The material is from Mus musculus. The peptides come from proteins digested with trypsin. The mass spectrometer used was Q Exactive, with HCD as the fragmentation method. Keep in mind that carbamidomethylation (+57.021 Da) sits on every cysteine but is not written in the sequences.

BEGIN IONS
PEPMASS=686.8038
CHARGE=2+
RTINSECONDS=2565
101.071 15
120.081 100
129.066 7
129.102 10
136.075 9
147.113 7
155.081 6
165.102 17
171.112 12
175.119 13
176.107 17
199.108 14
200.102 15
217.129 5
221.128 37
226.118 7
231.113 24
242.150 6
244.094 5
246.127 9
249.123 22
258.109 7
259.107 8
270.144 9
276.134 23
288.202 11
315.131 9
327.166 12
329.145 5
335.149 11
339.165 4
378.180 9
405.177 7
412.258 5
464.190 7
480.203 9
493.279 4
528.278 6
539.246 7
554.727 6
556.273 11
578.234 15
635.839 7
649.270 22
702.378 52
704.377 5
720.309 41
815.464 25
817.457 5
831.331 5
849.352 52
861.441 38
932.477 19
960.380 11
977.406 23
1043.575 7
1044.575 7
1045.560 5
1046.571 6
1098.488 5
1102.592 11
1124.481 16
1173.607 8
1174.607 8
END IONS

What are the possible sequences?
FTFQEAANECR
Confidence: 99%
Other candidates: nothing close

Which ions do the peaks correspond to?
175.119	y1
335.149	y2
464.190	y3
578.234	y4
649.270	y5
720.309	y6
849.352	y7
977.406	y8
1124.481	y9
249.123	b2
960.380	y8-NH3
480.203	y8-H2O²⁺
231.113	b2-H2O
378.180	b3-H2O
221.128	a2
244.094	int(NE)
258.109	int(QE)
276.134	int(FQ)
315.131	int(ANE)
329.145	int(QEA)
405.177	int(FQE)
101.071	immonium Q
120.081	immonium F

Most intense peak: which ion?
m/z 120.081 is immonium F: the immonium ion of phenylalanine.

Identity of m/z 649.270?
m/z 649.270: y5, the last 5 residues (ANECR), charge 1+.

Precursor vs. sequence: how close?
Calculated m/z: 686.8012; error: +3.9 ppm.